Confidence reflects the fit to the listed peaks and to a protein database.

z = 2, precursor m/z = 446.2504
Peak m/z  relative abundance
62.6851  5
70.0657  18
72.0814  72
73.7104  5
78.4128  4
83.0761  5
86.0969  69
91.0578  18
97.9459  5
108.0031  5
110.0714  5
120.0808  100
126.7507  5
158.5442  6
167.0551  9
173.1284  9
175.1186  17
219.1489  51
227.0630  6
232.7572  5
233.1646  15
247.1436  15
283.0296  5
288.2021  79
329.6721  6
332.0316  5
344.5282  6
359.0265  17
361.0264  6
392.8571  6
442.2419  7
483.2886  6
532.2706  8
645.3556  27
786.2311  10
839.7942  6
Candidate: VFIEDLR - good, 90%
Formula: C41H66N10O12
Calculated mass: 890.4862 Da
Precursor mass error: +0.1 ppm
Matched intensity: 68%
Bond coverage: 4 of 6
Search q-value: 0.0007
Protein match: Argininosuccinate synthase (ASS1, A0A671YR20)
Protein's organism: Sparus aurata
Order taken from the database: V1-F2, E4-D5
Interpreted peaks:
m/z 72.0814: imm. V
m/z 86.0969: imm. L/I
m/z 120.0808: imm. F
m/z 175.1186: y1
m/z 219.1489: a2
m/z 247.1436: b2
m/z 288.2021: y2
m/z 532.2706: y4
m/z 645.3556: y5

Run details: The biological material was derived from Sparus aurata. Conditions of this sample: material: liver; trial: overcrowding; time: 54 days. Peptides were produced with trypsin as the protease. Instrument of acquisition: Q Exactive.